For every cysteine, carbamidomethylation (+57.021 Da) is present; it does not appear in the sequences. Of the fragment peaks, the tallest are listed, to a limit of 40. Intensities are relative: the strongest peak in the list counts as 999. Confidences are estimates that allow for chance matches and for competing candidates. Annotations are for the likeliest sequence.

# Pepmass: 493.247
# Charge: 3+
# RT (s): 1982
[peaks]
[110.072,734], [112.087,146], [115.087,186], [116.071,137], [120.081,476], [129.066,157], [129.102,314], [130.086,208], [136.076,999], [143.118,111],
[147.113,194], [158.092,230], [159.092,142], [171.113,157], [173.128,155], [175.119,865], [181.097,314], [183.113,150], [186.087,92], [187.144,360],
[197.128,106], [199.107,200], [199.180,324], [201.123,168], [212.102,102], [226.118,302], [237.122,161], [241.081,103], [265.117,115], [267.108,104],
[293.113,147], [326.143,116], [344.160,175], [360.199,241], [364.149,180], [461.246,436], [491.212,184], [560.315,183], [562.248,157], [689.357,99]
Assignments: 175.119 -> y1 +R, 360.199 -> y3 +GQ, 461.246 -> y4 +T, 560.315 -> y5 +V, 689.357 -> y6 +E, 199.107 -> b2 +PT, 491.212 -> b4 +YE, 562.248 -> b5 +A, 158.092 -> y1-NH3, 181.097 -> b2-H2O, 344.160 -> b3-H2O, 171.113 -> a2, 173.128 -> internal VT-CO, 183.113 -> internal VT-H2O, 186.087 -> internal GQ, 201.123 -> internal VT, 237.122 -> internal TY-CO, 265.117 -> internal TY, 293.113 -> internal YE, 364.149 -> internal YEA, 112.087 -> imm. R-NH3, 136.076 -> imm. Y
Interpretation: PTYEAVQEVTGQR (confident, 99%)
Modified residues: none
Measured neutral mass: 1476.719 Da
Stretches of unproven order: P1-T2, Y3-E4, V6-Q7, G11-Q12

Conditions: The biological material was derived from Homo sapiens. Sample conditions: material: urinary exosomes. Proteolysis was carried out with trypsin. MS/MS fragmentation: HCD.